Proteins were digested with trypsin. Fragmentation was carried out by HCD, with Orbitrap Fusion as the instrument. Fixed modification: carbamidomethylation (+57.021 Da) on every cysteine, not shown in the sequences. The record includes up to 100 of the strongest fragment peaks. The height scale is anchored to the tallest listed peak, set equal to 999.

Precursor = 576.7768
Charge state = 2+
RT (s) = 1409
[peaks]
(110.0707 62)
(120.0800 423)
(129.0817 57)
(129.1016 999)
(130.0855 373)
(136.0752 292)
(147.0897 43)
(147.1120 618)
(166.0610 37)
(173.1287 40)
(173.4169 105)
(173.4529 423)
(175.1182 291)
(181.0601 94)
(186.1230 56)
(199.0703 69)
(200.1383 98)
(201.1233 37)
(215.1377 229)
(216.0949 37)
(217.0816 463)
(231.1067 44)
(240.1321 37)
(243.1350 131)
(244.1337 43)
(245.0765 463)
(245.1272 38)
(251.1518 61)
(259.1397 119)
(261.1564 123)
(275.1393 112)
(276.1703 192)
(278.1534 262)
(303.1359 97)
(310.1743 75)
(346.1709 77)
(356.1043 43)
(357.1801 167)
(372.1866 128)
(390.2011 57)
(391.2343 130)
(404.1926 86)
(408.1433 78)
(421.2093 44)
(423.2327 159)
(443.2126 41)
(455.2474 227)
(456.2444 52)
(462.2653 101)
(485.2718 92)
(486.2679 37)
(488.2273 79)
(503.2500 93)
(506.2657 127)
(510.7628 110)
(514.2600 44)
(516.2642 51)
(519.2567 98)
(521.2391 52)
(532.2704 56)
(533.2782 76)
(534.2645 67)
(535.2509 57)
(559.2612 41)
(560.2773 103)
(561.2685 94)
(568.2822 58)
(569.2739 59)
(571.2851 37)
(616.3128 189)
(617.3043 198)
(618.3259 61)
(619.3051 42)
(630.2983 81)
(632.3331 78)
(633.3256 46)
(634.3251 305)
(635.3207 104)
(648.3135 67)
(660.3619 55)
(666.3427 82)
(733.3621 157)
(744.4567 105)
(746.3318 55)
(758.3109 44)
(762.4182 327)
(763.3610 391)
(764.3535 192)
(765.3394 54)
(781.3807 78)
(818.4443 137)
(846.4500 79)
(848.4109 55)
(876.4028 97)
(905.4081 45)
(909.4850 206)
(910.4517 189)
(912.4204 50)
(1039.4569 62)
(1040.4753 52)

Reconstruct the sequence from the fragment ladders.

The precursor m/z of 576.7768 at charge 2+ translates to a neutral mass of 1151.539 Da.

y series, read from the C-terminus, starting from water plus a proton (19.018):
y1 147.1120: +128.0942 = K
y2 261.1564: +114.0444 = N
y3 390.2011: +129.0447 = E
y5 666.3427: +276.1416 = a gap, perhaps L/I + Y
y6 781.3807: +115.0380 = D
y8 1039.4569: +258.0762 = a mass that would fit E + E
Step from the final y ion to the whole peptide (MH+): 113.09 = L/I

b ions read from the N-terminal end; the starting point is a proton (1.007):
b2 243.1350: +242.1277 = a gap, perhaps E + L/I, or K + N
b? 763.3610: +520.2260 = an unresolved gap
Last b ion to whole peptide (MH+, less water): 371.17 = an unresolved gap

Joining the ladders at b 243.1350 and y 1039.4569: 129.04 = E
Joining the ladders at b 243.1350 and y 781.3807: 129.04 = E

Reading, N- to C-terminus: LEED<gap 276.1416>ENK (unresolved stretches are given as masses). Any L could be I.

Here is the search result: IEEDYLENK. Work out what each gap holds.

YL weighs 276.147, for the gap of 276.1416.
The whole peptide comes to 1151.535 Da, against 1151.539 measured.

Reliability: 0.99
Matched peaks: 147.11 = y1 | 261.16 = y2 | 390.20 = y3 | 666.34 = y5 | 781.38 = y6 | 1039.46 = y8 | 243.14 = b2 | 763.36 = b6 | 129.10 = y1-H2O | 130.09 = y1-NH3 | 244.13 = y2-NH3 | 372.19 = y3-H2O | 485.27 = y4-H2O | 764.35 = y6-NH3 | 215.14 = a2 | 357.18 = internal-LEN | 408.14 = internal-EDY | 136.08 = imm Y